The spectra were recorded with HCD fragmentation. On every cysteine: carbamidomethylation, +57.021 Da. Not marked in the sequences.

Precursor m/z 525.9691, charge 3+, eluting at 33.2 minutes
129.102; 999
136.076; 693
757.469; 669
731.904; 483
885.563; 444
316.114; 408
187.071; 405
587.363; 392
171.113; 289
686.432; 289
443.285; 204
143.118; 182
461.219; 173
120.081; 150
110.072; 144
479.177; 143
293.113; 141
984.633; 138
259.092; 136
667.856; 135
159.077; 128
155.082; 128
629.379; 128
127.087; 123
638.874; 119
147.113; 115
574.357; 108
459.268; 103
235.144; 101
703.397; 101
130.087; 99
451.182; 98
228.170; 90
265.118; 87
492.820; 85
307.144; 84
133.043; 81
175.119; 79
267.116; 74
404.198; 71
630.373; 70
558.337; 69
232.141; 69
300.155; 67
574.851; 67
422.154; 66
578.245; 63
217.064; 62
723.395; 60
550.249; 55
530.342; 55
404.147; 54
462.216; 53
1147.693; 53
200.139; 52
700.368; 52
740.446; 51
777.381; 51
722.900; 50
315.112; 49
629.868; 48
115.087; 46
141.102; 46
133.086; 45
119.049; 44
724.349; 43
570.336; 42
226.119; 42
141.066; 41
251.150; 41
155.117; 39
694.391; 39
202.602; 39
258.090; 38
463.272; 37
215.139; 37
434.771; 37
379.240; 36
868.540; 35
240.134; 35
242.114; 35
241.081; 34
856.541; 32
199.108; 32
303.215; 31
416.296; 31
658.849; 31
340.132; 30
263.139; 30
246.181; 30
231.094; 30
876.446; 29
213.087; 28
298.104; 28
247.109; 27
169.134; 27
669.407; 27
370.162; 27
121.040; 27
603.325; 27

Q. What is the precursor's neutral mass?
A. M = (m/z − 1.00728) × 3 = 1574.885 Da.

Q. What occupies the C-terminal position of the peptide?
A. It is lysine (K).

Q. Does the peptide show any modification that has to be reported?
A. No.

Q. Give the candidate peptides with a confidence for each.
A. LGEEYVKAVGNLRK
How sure: almost certain

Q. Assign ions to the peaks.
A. y1-H2O = 129.10 | y1-NH3 = 130.09 | immonium Y = 136.08 | a2 = 143.12 | y1 = 147.11 | int(GE-CO) = 159.08 | b2 = 171.11 | int(GE) = 187.07 | y3-NH3^2 = 200.14 | int(VK) = 228.17 | int(YV-CO) = 235.14 | int(EE-H2O) = 241.08 | int(EE) = 259.09 | int(YV) = 263.14 | int(EY-CO) = 265.12 | int(EY) = 293.11 | int(GEE-H2O) = 298.10 | b3 = 300.16 | y2 = 303.22 | int(GEE) = 316.11 | y7^2 = 379.24 | int(EEY-H2O) = 404.15 | y3 = 416.30 | int(EEY) = 422.15 | y8-NH3^2 = 434.77 | y8^2 = 443.29 | int(GEEY) = 479.18 | y9^2 = 492.82 | y4 = 530.34 | y5-NH3 = 570.34 | y10^2 = 574.36 | y5 = 587.36 | y11-H2O^2 = 629.87 | y11-H2O^2 isotope = 630.37 | y11^2 = 638.87 | y6-NH3 = 669.41 | y6 = 686.43 | y12-H2O^2 = 694.39 | y12^2 = 703.40 | y13-H2O^2 = 722.90 | y13-NH3^2 = 723.40 | y13^2 = 731.90 | y7-NH3 = 740.45 | y7 = 757.47 | y8-NH3 = 868.54 | y8 = 885.56 | y9 = 984.63 | y10 = 1147.69

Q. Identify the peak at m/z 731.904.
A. m/z 731.904 is labelled y13^2, which refers to the last 13 residues (GEEYVKAVGNLRK), charge 2+.

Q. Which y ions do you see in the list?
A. y1, y2, y3, y4, y5, y6, y7, y8, y9, y10, y11, y12 and y13.

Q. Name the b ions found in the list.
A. b2 and b3.

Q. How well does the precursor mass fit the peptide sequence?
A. Calculated m/z: 525.9666; error: +4.7 ppm.